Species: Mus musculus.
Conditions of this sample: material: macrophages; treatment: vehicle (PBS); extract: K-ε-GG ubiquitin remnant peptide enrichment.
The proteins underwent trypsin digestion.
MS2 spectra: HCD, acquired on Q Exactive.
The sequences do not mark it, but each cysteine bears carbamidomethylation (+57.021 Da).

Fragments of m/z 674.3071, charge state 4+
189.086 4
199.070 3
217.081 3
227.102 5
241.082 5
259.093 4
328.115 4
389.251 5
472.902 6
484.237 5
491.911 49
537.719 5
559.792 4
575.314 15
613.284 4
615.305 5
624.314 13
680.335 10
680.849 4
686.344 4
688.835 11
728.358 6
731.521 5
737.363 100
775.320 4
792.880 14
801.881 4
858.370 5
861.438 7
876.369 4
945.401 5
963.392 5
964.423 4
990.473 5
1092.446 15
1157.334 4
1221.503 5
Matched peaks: TS internal 189.086 | DT-H2O internal 199.070 | DT internal 217.081 | EP internal 227.102 | EE-H2O internal 241.082 | EE internal 259.093 | y_2 389.251 | PEEK internal 484.237 | y_12 3+ 491.911 | b_9-H2O 2+ 537.719 | y_9 2+ 559.792 | y_4 575.314 | PEEKE internal 613.284 | y_10-H2O 2+ 615.305 | y_10 2+ 624.314 | y_5-NH3 686.344 | y_11 2+ 688.835 | y_12-H2O 2+ 728.358 | y_12 2+ 737.363 | b_6 775.320 | y_13-H2O 2+ 792.880 | y_13 2+ 801.881 | b_7-H2O 858.370 | y_7 861.438 | b_7 876.369 | b_8-H2O 945.401 | b_8 963.392 | y_8 990.473 | b_9 1092.446 | b_10 1221.503
Leading candidate: LKECEDTSEEPEEKEGTQGEK(gg)K, probability 0.98
Modifications: a diglycine remnant of ubiquitin on K21; Mass error: +0.7 ppm; Bonds covered: 12 of 21; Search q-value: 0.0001; Organism: Mus musculus